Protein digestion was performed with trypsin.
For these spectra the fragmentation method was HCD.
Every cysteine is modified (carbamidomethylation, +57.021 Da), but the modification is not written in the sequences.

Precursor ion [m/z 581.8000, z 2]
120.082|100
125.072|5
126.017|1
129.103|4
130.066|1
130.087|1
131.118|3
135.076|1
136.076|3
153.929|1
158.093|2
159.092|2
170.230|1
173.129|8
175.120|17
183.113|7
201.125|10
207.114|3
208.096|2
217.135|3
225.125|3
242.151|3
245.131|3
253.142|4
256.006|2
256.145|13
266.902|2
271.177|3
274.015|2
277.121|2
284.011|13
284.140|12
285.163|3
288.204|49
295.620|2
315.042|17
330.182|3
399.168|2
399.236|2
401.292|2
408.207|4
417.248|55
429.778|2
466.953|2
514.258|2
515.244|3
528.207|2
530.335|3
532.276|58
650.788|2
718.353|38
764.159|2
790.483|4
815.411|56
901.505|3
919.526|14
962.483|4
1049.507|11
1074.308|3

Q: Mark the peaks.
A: immonium F (120.082), y1-17 (158.093), immonium W (159.092), a2 (173.129), y1 (175.120), b2-18 (183.113), b2 (201.125), int FP-28 (217.135), int FP (245.131), int PW-28 (256.145), y2-17 (271.177), int PW (284.140), y2 (288.204), b3-18 (330.182), int PWN[+0.9840] (399.168), y3-18 (399.236), y6^2 (408.207), y3 (417.248), y4-17 (515.244), y4 (532.276), y5 (718.353), y6 (815.411), y7 (962.483), y8 (1049.507)

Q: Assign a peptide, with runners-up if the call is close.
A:
  ISFPWN[+0.9840]EIR | 99%

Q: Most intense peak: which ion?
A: The peak at m/z 120.082 belongs to immonium F, i.e. the immonium ion of phenylalanine.

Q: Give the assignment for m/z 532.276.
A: The peak at m/z 532.276 is the ion y4, which here means the last 4 residues (NEIR), charge 1+.

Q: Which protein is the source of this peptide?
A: Merlin (NF2, P35240), residues 254 to 262.

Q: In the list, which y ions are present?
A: y1, y2, y3, y4, y5, y6, y7 and y8.